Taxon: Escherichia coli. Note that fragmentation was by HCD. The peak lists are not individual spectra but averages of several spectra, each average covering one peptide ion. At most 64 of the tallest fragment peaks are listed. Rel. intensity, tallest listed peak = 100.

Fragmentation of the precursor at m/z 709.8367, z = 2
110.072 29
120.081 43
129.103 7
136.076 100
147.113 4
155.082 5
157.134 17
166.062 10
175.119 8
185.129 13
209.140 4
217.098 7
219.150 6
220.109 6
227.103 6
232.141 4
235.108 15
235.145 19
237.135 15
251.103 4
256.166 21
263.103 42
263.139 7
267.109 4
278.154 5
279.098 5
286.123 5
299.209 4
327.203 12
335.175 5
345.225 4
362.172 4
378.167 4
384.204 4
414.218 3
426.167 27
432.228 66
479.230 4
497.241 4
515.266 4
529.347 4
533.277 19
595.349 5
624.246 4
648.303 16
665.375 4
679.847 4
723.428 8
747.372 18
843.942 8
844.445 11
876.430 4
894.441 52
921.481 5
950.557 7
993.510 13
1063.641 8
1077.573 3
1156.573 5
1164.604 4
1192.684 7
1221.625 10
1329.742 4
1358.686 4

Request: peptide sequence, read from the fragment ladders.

The 2+ precursor ion, m/z 709.8367, has neutral mass 1417.659 Da.

y ladder, read from the C-terminal end, beginning with water plus a proton (19.018):
y1 147.113: +128.095 = K
y2 278.154: +131.041 = M
y3 335.175: +57.021 = G
y4 432.228: +97.053 = P
y5 533.277: +101.049 = T
y6 648.303: +115.026 = D
y7 747.372: +99.069 = V
y8 894.441: +147.069 = F
y9 993.510: +99.069 = V
y10 1156.573: +163.063 = Y
From the final y ion to the full peptide (MH+): 262.09 = a gap that could be D + F, or M + M

b ladder (N-terminus first), start = proton (1.007):
b2 263.103: +262.096 = a gap that could be D + F, or M + M
b3 426.167: +163.064 = Y

The steps fix <gap 262.096>YVFVDTPGMK, where a mass stands for residues that they leave open.

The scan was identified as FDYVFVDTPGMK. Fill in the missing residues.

262.096 = FD (calculated 262.095)
Peptide mass: 1417.659 Da (calculated).

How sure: confident
Peak annotations: y1 (147.11), y2 (278.15), y3 (335.18), y4 (432.23), y5 (533.28), y6 (648.30), y7 (747.37), y8 (894.44), y9 (993.51), y10 (1156.57), b2 (263.10), b3 (426.17), y1-H2O (129.10), y4-H2O (414.22), y5-H2O (515.27), y8-H2O (876.43), a2 (235.11), int(PG) (155.08), int(YV-CO) (235.15), int(DY-CO) (251.10), int(YV) (263.14), int(DY) (279.10), int(PGM) (286.12), int(FVD) (362.17), int(DYV) (378.17), imm. F (120.08), imm. Y (136.08)